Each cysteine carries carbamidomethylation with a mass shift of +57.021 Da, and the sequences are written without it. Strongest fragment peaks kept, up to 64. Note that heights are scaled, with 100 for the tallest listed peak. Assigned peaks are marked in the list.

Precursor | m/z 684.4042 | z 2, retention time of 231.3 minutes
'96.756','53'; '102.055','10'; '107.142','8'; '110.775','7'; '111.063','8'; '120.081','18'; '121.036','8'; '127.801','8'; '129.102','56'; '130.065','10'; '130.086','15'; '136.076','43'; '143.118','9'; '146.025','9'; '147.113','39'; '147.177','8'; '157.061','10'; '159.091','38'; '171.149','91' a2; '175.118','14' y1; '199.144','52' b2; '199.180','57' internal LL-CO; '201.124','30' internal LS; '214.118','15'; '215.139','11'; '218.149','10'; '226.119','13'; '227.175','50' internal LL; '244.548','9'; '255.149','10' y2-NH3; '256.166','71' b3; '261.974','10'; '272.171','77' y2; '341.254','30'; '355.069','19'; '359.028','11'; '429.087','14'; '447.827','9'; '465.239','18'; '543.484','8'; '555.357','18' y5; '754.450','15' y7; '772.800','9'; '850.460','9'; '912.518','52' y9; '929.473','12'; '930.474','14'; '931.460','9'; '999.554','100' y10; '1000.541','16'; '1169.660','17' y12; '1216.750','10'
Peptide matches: {"VVGLSSAAQGLLPR": 0.99}
PTMs: none; Chemical formula: C60H106N18O18; Error: +0.4 ppm; Bond coverage: 8 of 13; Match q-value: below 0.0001; Residues the ladder does not order: S6-A7, A8-Q9, G10-L12

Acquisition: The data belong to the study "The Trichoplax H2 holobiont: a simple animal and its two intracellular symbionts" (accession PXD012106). The sample under study is from Trichoplax sp. H2. Proteins were proteolysed with trypsin. Recorded with HCD fragmentation (instrument: Q Exactive).